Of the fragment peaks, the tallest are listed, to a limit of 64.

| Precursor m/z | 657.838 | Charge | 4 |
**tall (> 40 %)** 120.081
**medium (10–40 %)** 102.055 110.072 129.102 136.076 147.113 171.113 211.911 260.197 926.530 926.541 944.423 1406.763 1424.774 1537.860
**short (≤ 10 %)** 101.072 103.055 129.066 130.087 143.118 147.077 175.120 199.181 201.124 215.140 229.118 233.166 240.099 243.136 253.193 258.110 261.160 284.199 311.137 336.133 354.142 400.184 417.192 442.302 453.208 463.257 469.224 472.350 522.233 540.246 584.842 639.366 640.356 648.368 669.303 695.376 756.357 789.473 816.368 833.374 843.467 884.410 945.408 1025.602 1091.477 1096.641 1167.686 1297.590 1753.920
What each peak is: nothing assigned
Assignment: unknown
Observed mass: 2627.323 Da

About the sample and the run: Taxon: Bacillus subtilis subsp. subtilis str. 168. Recorded for this sample: strain: 168. The digesting enzyme was trypsin. The instrument used was Q Exactive.